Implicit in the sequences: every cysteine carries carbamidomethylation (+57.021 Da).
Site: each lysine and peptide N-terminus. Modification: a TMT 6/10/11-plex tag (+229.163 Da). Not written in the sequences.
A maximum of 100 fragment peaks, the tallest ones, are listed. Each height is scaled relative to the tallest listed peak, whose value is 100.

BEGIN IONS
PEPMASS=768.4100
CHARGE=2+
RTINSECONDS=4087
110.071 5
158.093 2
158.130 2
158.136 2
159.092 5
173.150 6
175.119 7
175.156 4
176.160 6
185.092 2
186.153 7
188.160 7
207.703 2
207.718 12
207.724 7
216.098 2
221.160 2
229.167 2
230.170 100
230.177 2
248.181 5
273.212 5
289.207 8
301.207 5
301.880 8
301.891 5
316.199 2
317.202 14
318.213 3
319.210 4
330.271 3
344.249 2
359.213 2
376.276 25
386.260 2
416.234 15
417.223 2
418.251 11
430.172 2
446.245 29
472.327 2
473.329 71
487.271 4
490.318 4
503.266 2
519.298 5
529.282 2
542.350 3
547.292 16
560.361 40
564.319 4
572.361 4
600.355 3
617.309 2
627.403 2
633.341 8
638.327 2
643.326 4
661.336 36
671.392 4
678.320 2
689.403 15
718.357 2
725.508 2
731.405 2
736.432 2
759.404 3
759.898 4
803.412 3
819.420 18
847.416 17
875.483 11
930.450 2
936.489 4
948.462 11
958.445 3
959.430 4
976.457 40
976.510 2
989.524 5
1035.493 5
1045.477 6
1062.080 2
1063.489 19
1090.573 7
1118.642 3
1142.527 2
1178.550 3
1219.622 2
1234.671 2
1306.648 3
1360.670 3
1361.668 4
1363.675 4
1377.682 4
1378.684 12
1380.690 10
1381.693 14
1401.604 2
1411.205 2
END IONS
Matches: {"SETNWESPK": 0.99}
Mods: only the fixed ones | Chemical formula: C62[13C]8H108N14[15N]2O22 | Calculated monoisotopic mass: 1534.8033 Da | Error: +1.4 ppm | Bond coverage: 8 of 8 | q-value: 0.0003 | Protein: Protein LYRIC (Mtdh, Q80WJ7) | Residues: 559-567 | Organism: Mus musculus | Precursor neutral mass: 1534.805 Da | Order not shown by the fragments: none
Fragment assignments: [(159.09, "imm. W"), (185.09, "internal-SP"), (216.10, "internal-TN"), (230.17, "whole tag"), (289.21, "a1"), (317.20, "b1"), (376.28, "y1"), (418.25, "a2"), (430.17, "internal-NWE"), (446.25, "b2"), (473.33, "y2"), (519.30, "a3"), (529.28, "b3-H2O"), (542.35, "y3-H2O"), (547.29, "b3"), (560.36, "y3"), (633.34, "a4"), (643.33, "b4-H2O"), (661.34, "b4"), (671.39, "y4-H2O"), (689.40, "y4"), (759.40, "prec-H2O^2"), (759.90, "prec-NH3^2"), (819.42, "a5"), (847.42, "b5"), (875.48, "y5"), (948.46, "a6"), (958.45, "b6-H2O"), (959.43, "b6-NH3"), (976.46, "b6"), (989.52, "y6"), (1035.49, "a7"), (1045.48, "b7-H2O"), (1063.49, "b7"), (1090.57, "y7"), (1142.53, "b8-H2O"), (1219.62, "y8")]

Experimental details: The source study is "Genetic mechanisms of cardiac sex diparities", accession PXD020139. Source species: Mus musculus. Recorded for this sample: material: heart; mixed conditions: sexes and strains or genotypes in one TMT set; fraction: 3. Proteins were proteolysed with trypsin. Instrument = Q Exactive HF; fragmentation = HCD.